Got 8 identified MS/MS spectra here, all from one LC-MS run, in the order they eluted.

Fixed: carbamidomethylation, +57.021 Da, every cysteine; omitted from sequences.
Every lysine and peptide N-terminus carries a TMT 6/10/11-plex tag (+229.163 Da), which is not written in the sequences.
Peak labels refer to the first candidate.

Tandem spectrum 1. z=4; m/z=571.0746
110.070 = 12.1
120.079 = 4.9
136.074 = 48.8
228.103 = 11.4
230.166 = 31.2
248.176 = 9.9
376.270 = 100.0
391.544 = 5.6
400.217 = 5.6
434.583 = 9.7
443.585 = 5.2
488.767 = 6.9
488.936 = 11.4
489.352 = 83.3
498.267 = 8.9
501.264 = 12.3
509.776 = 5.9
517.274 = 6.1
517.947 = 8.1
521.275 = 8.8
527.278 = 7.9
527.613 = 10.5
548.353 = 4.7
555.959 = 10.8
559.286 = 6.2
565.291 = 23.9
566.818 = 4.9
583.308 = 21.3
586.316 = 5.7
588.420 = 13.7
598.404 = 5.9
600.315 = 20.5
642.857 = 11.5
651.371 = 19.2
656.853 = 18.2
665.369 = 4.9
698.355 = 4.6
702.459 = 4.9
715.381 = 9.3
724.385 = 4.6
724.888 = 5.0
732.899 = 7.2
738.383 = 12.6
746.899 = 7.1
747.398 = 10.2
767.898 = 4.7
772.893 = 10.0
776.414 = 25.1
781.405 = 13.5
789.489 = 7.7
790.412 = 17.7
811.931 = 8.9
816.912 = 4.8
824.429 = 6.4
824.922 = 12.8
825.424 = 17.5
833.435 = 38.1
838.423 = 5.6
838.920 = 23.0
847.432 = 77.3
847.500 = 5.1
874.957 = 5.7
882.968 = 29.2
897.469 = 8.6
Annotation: 376.270 [y1 +K] | 489.352 [y2 +I] | 588.420 [y3 +V] | 702.459 [y4 +N] | 789.489 [y5 +S] | 715.381 [b4] | 509.776 [b6 2+ +FR] | 665.369 [b9 2+ +PTI] | 746.899 [b10 2+ +Y] | 498.267 [b10 3+] | 790.412 [b11 2+ +S] | 527.278 [b11 3+] | 847.432 [b12 2+ +N] | 565.291 [b12 3+] | 698.355 [b4-NH3] | 501.264 [b6-NH3 2+] | 600.315 [b8-NH3 2+] | 656.853 [b9-NH3 2+] | 738.383 [b10-NH3 2+] | 781.405 [b11-H2O 2+] | 838.423 [b12-H2O 2+] | 838.920 [b12-NH3 2+] | 566.818 [parent-NH3 4+] | 120.079 [Imm-F] | 136.074 [Imm-Y] | 230.166 [whole tag] | 527.613 [b11 3+ 13C] | 747.398 [b10 2+ 13C]
Sequences that fit:
* AREEFRPTIYSNVIK - 0.99
Formula: C98[13C]8H171N25[15N]2O28
Error: -13.3 ppm
Matched intensity: 61%
Backbone bonds with an ion: 8 of 14

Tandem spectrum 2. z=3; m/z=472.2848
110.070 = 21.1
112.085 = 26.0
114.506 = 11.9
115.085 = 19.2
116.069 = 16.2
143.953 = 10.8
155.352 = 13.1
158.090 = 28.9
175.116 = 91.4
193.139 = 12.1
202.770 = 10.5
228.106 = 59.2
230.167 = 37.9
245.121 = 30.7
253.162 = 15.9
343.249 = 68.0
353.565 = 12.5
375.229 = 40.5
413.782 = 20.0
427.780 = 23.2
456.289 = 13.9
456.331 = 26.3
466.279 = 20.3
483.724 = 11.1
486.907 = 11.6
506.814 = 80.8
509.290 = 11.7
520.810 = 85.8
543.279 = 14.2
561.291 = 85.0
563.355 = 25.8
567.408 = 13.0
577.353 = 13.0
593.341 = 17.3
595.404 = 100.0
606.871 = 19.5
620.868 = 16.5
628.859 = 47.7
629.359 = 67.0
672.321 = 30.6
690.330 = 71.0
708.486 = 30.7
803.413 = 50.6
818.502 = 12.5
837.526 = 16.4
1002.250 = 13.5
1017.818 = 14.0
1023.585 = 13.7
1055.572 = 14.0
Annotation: 175.116 [y1 +R] | 375.229 [y3 +LS] | 561.291 [y5 +GE] | 690.330 [y6 +E] | 803.413 [y7 +L] | 343.249 [b1 +L] | 456.331 [b2 +L] | 427.780 [b5 2+ +RLE] | 456.289 [b6 2+ +G] | 520.810 [b7 2+ +E] | 577.353 [b8 2+ +L] | 620.868 [b9 2+ +S] | 158.090 [y1-NH3] | 245.121 [y2-NH3] | 543.279 [y5-H2O] | 672.321 [y6-H2O] | 1055.572 [y9-NH3] | 595.404 [b3-NH3] | 708.486 [b4-NH3] | 837.526 [b5-NH3] | 1023.585 [b7-NH3] | 466.279 [parent-H2O 3+] | 112.085 [Imm-R-NH3] | 230.167 [whole tag]
Sequences that fit:
* LLRLEGELSR - 0.99
Formula: C59[13C]4H112N17[15N]O18
Error: -12.8 ppm
Matched intensity: 63%
Backbone bonds with an ion: 9 of 9

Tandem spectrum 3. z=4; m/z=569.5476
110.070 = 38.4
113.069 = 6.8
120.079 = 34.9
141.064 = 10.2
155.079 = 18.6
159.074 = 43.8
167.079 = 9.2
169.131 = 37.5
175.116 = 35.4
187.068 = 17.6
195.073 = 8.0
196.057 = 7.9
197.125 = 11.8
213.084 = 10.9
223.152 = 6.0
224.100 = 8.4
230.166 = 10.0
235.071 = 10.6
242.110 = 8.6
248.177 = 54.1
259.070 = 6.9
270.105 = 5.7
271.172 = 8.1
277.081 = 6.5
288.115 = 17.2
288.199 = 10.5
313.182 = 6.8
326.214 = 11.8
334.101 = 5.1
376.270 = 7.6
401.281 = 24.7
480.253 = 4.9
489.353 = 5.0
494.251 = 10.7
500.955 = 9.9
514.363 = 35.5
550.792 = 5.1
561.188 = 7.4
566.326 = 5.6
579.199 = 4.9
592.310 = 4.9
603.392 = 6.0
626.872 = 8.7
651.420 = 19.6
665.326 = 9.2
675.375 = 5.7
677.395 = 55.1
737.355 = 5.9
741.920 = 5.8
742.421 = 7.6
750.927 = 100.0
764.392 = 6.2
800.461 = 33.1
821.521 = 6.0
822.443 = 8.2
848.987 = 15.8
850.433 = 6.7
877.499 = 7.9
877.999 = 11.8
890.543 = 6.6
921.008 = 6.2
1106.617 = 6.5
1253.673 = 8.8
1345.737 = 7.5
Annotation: 175.116 [y1 +R] | 288.199 [y2 +L] | 401.281 [y3 +I] | 514.363 [y4 +I] | 651.420 [y5 +H] | 326.214 [y5 2+] | 821.521 [y7 +GI] | 271.172 [y2-NH3] | 890.543 [y8-H2O] | 1106.617 [y10-H2O] | 1253.673 [y11-H2O] | 224.100 [SGP-H2O internal] | 242.110 [SGP internal] | 334.101 [GEM[+15.9949] internal] | 110.070 [Imm-H] | 120.079 [Imm-F] | 230.166 [whole tag]
Sequences that fit:
* TGEM[+15.9949]SGPVFTDSGIHIILR - 0.90
Formula: C97[13C]4H164N25[15N]O31S
Error: -11.8 ppm
Matched intensity: 29%
Backbone bonds with an ion: 6 of 18

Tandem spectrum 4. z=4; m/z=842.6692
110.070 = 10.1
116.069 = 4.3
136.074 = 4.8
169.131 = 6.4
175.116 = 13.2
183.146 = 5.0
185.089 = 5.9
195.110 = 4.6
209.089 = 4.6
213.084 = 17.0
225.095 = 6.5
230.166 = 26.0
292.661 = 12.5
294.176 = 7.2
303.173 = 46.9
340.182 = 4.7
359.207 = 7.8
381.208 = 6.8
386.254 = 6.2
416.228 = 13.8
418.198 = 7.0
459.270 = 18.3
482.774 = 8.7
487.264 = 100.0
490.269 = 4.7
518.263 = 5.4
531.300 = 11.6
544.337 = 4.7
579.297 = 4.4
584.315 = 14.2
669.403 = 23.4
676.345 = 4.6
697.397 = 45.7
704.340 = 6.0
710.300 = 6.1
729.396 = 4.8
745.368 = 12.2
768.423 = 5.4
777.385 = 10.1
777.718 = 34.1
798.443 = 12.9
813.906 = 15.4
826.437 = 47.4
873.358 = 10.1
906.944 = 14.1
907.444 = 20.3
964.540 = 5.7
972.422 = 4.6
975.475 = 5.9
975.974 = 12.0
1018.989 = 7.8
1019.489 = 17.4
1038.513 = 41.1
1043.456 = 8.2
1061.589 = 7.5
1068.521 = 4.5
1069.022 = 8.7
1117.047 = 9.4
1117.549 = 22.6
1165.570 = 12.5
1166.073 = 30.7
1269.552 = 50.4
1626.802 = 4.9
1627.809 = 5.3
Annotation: 175.116 [y1 +R] | 303.173 [y3 +GA] | 418.198 [y4 +D] | 710.300 [y6 +YE] | 873.358 [y7 +Y] | 972.422 [y8 +V] | 1043.456 [y9 +A] | 1269.552 [y11 +PE] | 1626.802 [y12 +K] | 813.906 [y12 2+] | 906.944 [y13 2+ +W] | 975.475 [y14 2+ +H] | 1018.989 [y15 2+ +S] | 1068.521 [y16 2+ +V] | 1117.047 [y17 2+ +P] | 1165.570 [y18 2+ +P] | 777.385 [y18 3+] | 359.207 [b1 +E] | 416.228 [b2 +G] | 487.264 [b3 +A] | 584.315 [b4 +P] | 697.397 [b5 +I] | 826.437 [b6 +E] | 1038.513 [b8 +PD] | 1117.549 [b9-H2O] | 459.270 [a3] | 669.403 [a5] | 798.443 [a6] | 185.089 [PD-CO internal] | 195.110 [PP internal] | 213.084 [PD internal] | 225.095 [SH internal] | 294.176 [PPV internal] | 340.182 [PIE internal] | 381.208 [PPVS internal] | 518.263 [PPVSH internal] | 544.337 [WK internal] | 704.340 [PPVSHW internal] | 768.423 [SHWK internal] | 964.540 [PVSHWK internal] | 110.070 [Imm-H] | 136.074 [Imm-Y] | 230.166 [whole tag] | 907.444 [y13 2+ 13C] | 975.974 [y14 2+ 13C] | 1019.489 [y15 2+ 13C] | 1069.022 [y16 2+ 13C] | 1166.073 [y18 2+ 13C] | 1627.809 [y12 13C]
Sequences that fit:
* EGAPIEPDPPVSHWKPEAVYYEDGAR - 0.99
Formula: C148[13C]8H229N35[15N]2O46
Error: -13.3 ppm
Matched intensity: 86%
Backbone bonds with an ion: 21 of 25

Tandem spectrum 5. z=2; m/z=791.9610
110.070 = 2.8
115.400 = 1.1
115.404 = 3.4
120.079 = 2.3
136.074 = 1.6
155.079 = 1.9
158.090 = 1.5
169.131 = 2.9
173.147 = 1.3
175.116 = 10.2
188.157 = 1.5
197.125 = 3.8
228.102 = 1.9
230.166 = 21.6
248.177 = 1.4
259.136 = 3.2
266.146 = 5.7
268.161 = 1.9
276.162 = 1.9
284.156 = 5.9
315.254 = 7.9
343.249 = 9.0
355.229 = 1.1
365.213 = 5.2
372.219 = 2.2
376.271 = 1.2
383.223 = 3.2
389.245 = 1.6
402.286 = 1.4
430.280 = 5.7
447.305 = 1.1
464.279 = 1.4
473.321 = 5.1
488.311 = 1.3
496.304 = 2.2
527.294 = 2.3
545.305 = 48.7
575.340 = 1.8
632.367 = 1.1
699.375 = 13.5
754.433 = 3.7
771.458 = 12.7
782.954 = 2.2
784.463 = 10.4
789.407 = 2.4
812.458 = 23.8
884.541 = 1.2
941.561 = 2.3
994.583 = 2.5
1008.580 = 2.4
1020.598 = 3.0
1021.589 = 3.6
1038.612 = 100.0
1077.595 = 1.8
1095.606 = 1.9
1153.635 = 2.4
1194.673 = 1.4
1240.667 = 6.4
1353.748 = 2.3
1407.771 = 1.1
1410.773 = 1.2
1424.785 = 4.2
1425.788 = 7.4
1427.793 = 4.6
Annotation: 175.116 [y1 +R] | 276.162 [y2 +T] | 389.245 [y3 +L] | 488.311 [y4 +V] | 575.340 [y5 +S] | 771.458 [y7 +PV] | 884.541 [y8 +I] | 941.561 [y9 +G] | 1038.612 [y10 +P] | 1153.635 [y11 +D] | 1240.667 [y12 +S] | 343.249 [b1 +L] | 430.280 [b2 +S] | 545.305 [b3 +D] | 699.375 [b5 +PG] | 812.458 [b6 +I] | 1008.580 [b8 +PV] | 1095.606 [b9 +S] | 1194.673 [b10 +V] | 158.090 [y1-NH3] | 259.136 [y2-NH3] | 372.219 [y3-NH3] | 754.433 [y7-NH3] | 1020.598 [y10-H2O] | 1021.589 [y10-NH3] | 527.294 [b3-H2O] | 1077.595 [b9-H2O] | 315.254 [a1] | 402.286 [a2] | 784.463 [a6] | 782.954 [parent-H2O 2+] | 155.079 [PG internal] | 169.131 [PV-CO internal] | 197.125 [PV internal] | 266.146 [PVS-H2O internal] | 268.161 [PGI internal] | 284.156 [PVS internal] | 365.213 [PGIP internal] | 383.223 [PVSV internal] | 464.279 [PGIPV internal] | 496.304 [PVSVL internal] | 230.166 [whole tag]
Sequences that fit:
* LSDPGIPVSVLTR - 0.99
Formula: C68[13C]4H124N17[15N]O21
Error: -13.8 ppm
Matched intensity: 87%
Backbone bonds with an ion: 11 of 12

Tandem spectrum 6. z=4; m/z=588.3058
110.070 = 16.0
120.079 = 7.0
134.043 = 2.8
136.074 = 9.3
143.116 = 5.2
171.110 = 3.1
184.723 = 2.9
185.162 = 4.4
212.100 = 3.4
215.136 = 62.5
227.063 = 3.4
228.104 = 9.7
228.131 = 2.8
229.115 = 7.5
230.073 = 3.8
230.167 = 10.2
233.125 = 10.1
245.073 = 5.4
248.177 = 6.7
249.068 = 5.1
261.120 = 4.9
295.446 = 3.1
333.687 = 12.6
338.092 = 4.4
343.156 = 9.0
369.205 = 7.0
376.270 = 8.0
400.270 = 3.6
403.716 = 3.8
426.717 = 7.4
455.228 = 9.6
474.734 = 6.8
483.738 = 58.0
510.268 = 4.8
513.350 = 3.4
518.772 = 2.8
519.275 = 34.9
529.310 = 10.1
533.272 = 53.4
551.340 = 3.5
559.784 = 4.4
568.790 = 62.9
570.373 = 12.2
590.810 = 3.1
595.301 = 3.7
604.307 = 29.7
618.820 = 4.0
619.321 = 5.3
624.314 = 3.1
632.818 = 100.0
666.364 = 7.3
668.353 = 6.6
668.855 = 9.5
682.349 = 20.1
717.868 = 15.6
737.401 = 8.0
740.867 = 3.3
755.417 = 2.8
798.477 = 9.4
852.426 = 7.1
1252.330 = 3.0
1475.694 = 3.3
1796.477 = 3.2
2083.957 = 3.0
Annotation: 215.136 [y2 +PV] | 400.270 [b2 +AV] | 529.310 [b3 +E] | 666.364 [b4 +H] | 333.687 [b4 2+] | 737.401 [b5 +A] | 369.205 [b5 2+] | 852.426 [b6 +D] | 426.717 [b6 2+] | 455.228 [b7 2+ +G] | 483.738 [b8 2+ +G] | 533.272 [b9 2+ +V] | 568.790 [b10 2+ +A] | 604.307 [b11 2+ +A] | 632.818 [b12 2+ +G] | 682.349 [b13 2+ +V] | 717.868 [b14 2+ +A] | 474.734 [b8-H2O 2+] | 559.784 [b10-H2O 2+] | 595.301 [b11-H2O 2+] | 143.116 [VA-CO internal] | 171.110 [VA internal] | 212.100 [NP internal] | 228.131 [GVA internal] | 229.115 [VE internal] | 230.073 [DN internal] | 233.125 [PY-CO internal] | 261.120 [PY internal] | 343.156 [LDN internal] | 110.070 [Imm-H] | 136.074 [Imm-Y] | 230.167 [whole tag]
Sequences that fit:
* AVEHADGGVAAGVAVLDNPYPV - 0.99
Formula: C102[13C]4H165N26[15N]O33
Error: -9.6 ppm
Matched intensity: 75%
Backbone bonds with an ion: 14 of 21

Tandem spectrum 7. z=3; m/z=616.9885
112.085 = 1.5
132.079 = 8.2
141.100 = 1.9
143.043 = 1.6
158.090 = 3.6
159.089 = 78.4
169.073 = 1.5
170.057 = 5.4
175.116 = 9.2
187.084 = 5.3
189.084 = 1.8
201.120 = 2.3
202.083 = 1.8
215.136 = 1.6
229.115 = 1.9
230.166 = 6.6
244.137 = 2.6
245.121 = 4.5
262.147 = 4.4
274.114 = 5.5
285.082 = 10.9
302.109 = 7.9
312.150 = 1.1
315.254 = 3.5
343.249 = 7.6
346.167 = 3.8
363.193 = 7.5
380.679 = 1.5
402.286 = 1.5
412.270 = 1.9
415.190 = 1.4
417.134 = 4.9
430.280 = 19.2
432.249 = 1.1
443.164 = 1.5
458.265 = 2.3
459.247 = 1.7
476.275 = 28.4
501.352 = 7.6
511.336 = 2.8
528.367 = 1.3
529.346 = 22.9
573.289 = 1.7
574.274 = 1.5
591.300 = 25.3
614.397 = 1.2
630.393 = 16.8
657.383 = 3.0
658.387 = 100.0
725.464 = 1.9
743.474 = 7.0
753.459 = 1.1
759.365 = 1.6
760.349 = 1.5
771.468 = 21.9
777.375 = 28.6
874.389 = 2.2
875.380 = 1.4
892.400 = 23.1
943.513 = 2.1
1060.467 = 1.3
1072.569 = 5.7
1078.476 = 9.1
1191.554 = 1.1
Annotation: 175.116 [y1 +R] | 262.147 [y2 +S] | 363.193 [y3 +T] | 476.275 [y4 +L] | 591.300 [y5 +D] | 777.375 [y6 +W] | 892.400 [y7 +D] | 1078.476 [y8 +W] | 1191.554 [y9 +I] | 343.249 [b1 +L] | 430.280 [b2 +S] | 529.346 [b3 +V] | 658.387 [b4 +E] | 771.468 [b5 +I] | 1072.569 [b7 +WD] | 158.090 [y1-NH3] | 244.137 [y2-H2O] | 245.121 [y2-NH3] | 346.167 [y3-NH3] | 458.265 [y4-H2O] | 459.247 [y4-NH3] | 573.289 [y5-H2O] | 574.274 [y5-NH3] | 759.365 [y6-H2O] | 760.349 [y6-NH3] | 380.679 [y6-NH3 2+] | 874.389 [y7-H2O] | 875.380 [y7-NH3] | 1060.467 [y8-H2O] | 412.270 [b2-H2O] | 511.336 [b3-H2O] | 753.459 [b5-H2O] | 315.254 [a1] | 402.286 [a2] | 501.352 [a3] | 630.393 [a4] | 743.474 [a5] | 189.084 [TS internal] | 201.120 [VE-CO internal] | 215.136 [LT internal] | 229.115 [VE internal] | 274.114 [WD-CO internal] | 302.109 [WD internal] | 415.190 [IWD internal] | 417.134 [DWD internal] | 112.085 [Imm-R-NH3] | 159.089 [Imm-W] | 230.166 [whole tag]
Sequences that fit:
* LSVEIWDWDLTSR - 0.99
Formula: C82[13C]4H130N19[15N]O25
Error: -9.9 ppm
Matched intensity: 91%
Backbone bonds with an ion: 12 of 12

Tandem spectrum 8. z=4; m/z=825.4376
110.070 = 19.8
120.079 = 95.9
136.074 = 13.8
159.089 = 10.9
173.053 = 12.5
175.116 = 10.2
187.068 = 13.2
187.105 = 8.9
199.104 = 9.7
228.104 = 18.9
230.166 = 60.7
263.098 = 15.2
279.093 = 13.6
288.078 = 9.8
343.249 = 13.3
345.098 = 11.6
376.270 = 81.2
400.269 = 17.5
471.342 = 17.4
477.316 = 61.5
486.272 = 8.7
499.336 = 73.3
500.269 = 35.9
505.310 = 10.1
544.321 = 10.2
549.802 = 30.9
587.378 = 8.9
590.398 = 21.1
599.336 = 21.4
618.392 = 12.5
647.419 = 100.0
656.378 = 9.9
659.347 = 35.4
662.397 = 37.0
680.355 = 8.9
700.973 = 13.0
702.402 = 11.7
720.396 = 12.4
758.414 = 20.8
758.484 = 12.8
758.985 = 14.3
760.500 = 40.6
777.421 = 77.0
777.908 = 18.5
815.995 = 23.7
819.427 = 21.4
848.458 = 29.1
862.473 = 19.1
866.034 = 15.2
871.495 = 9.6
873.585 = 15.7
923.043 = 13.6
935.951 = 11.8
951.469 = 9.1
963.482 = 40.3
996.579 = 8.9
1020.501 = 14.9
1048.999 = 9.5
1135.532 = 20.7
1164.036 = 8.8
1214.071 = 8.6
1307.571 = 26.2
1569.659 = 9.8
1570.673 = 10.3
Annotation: 376.270 [y1 +K] | 477.316 [y2 +T] | 590.398 [y3 +L] | 647.419 [y4 +G] | 760.500 [y5 +L] | 873.585 [y6 +L] | 700.973 [y9 2+ +AKV] | 758.484 [y10 2+ +D] | 815.995 [y11 2+ +D] | 923.043 [y13 2+ +DV] | 996.579 [y14 2+ +F] | 343.249 [b1 +L] | 400.269 [b2 +G] | 499.336 [b3 +V] | 662.397 [b4 +Y] | 777.421 [b5 +D] | 848.458 [b6 +A] | 963.482 [b7 +D] | 1020.501 [b8 +G] | 1135.532 [b9 +D] | 1307.571 [b11 +GD] | 1569.659 [b13 +FD] | 1164.036 [b18 2+] | 471.342 [a3] | 173.053 [DG internal] | 187.068 [DA internal] | 263.098 [DF internal] | 279.093 [YD internal] | 288.078 [DGD internal] | 345.098 [DGDG internal] | 544.321 [DAK internal] | 659.347 [DDAK internal] | 120.079 [Imm-F] | 136.074 [Imm-Y] | 230.166 [whole tag] | 758.985 [y10 2+ 13C] | 1570.673 [b13 13C]
Sequences that fit:
* LGVYDADGDGDFDVDDAKVLLGLTK - 0.99
Formula: C139[13C]12H239N30[15N]3O48
Error: -11.4 ppm
Matched intensity: 74%
Backbone bonds with an ion: 22 of 24

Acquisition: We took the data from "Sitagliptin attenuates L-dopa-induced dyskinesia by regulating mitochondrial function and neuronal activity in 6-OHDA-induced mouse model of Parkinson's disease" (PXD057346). The material is from Mus musculus. Recorded for this sample: run type: fraction series; material: striatum; mixed conditions: vehicle + L-dopa and sitagliptin + L-dopa; fraction: fraction 09. Proteins were subjected to digestion with trypsin. How were the spectra acquired? On Orbitrap Exploris 240, using HCD.